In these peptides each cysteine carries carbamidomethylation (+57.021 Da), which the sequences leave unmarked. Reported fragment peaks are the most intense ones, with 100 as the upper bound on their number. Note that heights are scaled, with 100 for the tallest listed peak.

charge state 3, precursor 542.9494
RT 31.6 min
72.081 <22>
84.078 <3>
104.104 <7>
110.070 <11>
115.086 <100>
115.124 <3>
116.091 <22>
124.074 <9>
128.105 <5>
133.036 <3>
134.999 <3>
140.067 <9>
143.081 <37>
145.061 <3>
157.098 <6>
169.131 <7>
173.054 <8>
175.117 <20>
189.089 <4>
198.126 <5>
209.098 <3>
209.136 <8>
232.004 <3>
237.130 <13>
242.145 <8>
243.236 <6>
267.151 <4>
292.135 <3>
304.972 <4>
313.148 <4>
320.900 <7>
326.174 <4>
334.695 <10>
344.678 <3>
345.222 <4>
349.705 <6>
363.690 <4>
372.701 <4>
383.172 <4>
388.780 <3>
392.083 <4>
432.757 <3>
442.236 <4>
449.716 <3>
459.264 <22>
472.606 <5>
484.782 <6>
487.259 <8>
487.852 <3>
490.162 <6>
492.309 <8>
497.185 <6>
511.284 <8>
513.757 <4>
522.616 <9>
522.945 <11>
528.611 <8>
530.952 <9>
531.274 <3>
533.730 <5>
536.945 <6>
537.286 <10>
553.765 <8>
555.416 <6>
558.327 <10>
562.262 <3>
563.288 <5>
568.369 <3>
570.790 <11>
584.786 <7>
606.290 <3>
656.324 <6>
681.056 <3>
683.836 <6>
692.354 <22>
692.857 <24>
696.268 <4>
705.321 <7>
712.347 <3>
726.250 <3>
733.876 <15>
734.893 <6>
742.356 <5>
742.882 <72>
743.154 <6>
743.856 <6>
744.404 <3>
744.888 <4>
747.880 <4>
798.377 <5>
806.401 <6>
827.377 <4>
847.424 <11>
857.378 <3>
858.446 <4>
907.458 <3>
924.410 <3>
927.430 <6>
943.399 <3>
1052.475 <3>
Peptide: [Carbamyl]-VTSRPGQDGQVNAVR, 85%
Modifications: carbamylation on the N-terminus | Monoisotopic mass: 1625.8234 Da | Precursor mass error: +1.8 ppm | Matched intensity: 49% | Bonds covered: 8 of 14 | Protein: Small ribosomal subunit protein eS8 (rps8A, I3R757)
Peak annotations: 115.086 (a1); 742.882 (y14^2+); 143.081 (b1); 692.857 (y13^2+ M+1); 72.081 (immonium V); 459.264 (y4); 692.354 (y13^2+); 175.117 (y1); 733.876 (y14-H2O^2+); 570.790 (y11^2+); 558.327 (y5); 173.054 (internal DG); 487.259 (b4); 584.786 (b11^2+); 536.945 (p-H2O^3+); 683.836 (y13-NH3^2+); 858.446 (y8); 345.222 (y3); 442.236 (y4-NH3); 513.757 (y10-NH3^2+); 313.148 (b3-H2O); 145.061 (internal DG-CO); 1052.475 (b10-NH3); 924.410 (b9-NH3)

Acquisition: The sample comes from Haloferax mediterranei ATCC 33500. The study characterises the membrane proteome of the haloarchaeon Haloferax mediterranei grown anaerobically with nitrate (denitrifying conditions). Membranes were solubilised with Triton X-100 into micelles, which were enriched for denitrification enzymes by two anion-exchange chromatography steps, and the crude extract and eluates were analysed by LC-MS/MS. Sample conditions: strain: R-4 (ATCC 33500); material: membrane fraction (detergent micelles); genotype: wild type; treatment: anaerobic with 50 mM nitrate (denitrifying); time: 6 days anaerobic incubation; medium: 20% salt water with 0.5% yeast extract; extract: Triton X-100 solubilised membrane proteins; method: reversed-phase peptide LC, positive ESI QTOF, Auto MS/MS. Digest: trypsin. For these spectra the fragmentation method was CID.